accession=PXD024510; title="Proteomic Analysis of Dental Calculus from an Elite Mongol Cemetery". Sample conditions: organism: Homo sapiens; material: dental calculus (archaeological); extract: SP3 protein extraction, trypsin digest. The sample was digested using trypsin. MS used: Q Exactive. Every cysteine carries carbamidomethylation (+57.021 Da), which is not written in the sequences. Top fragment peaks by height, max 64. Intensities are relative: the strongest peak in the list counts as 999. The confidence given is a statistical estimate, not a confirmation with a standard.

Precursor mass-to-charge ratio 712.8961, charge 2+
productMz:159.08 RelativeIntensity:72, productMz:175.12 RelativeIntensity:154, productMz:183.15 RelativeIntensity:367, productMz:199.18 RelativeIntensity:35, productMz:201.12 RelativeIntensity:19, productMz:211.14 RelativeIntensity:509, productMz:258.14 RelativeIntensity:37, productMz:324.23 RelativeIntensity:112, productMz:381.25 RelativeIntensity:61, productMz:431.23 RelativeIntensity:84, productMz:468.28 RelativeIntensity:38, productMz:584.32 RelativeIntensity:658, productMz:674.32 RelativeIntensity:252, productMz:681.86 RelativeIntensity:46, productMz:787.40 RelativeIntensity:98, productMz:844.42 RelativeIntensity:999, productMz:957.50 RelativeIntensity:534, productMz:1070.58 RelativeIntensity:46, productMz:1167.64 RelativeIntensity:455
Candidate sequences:
- TGVPLIGINEGAGAR, probability 0.99
Modifications: none
Molecular formula: C61H105N19O20
Theoretical neutral mass: 1423.7783 Da
Precursor error: -0.5 ppm
Matched intensity: 98%
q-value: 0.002
Neutral mass: 1423.778 Da
Residues the ladder does not order: T1-G2, N9-E10, G11-A14
What each peak is:
844.42,y9
584.32,y12(2+)
957.50,y10
211.14,int. PL
1167.64,y12
183.15,int. PL-CO
674.32,y7
175.12,y1
324.23,int. PLI
787.40,y8
431.23,y5
159.08,b2
381.25,int. PLIG
1070.58,y11
468.28,b5
258.14,b3